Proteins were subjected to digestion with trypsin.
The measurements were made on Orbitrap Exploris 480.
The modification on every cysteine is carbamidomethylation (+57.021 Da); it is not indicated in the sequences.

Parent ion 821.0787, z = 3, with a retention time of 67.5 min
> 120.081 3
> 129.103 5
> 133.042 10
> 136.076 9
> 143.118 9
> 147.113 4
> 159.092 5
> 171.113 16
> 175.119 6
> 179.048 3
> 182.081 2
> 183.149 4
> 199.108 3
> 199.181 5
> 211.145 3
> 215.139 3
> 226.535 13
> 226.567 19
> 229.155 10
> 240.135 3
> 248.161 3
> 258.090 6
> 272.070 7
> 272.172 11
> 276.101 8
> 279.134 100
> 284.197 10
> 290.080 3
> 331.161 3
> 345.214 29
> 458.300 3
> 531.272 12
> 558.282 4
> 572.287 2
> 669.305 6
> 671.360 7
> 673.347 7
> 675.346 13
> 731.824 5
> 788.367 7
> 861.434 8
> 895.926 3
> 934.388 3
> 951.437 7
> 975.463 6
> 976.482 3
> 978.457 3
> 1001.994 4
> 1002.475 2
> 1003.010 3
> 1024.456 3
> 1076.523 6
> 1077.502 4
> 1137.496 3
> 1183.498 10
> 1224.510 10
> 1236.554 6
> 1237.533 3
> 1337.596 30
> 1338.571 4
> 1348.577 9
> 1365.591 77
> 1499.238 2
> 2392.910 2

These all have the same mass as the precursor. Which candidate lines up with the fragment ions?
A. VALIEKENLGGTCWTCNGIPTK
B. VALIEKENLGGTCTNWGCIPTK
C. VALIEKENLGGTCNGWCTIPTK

Which one? B, VALIEKENLGGTCTNWGCIPTK. b and y ions matched: 11 for A, 14 for B and 11 for C.

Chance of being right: 99%
Fragment matches: 129.103 [y(1)-18] | 133.042 [immonium C(cam)] | 143.118 [a(2)] | 147.113 [y(1)] | 159.092 [immonium W] | 171.113 [b(2)] | 248.161 [y(2)] | 284.197 [b(3)] | 345.214 [y(3)] | 458.300 [y(4)] | 669.305 [y(11)^2] | 675.346 [y(6)] | 861.434 [y(7)] | 975.463 [y(8)] | 1002.475 [b(18)^2] | 1024.456 [y(18)-17^2] | 1076.523 [y(9)] | 1236.554 [y(10)] | 1337.596 [y(11)]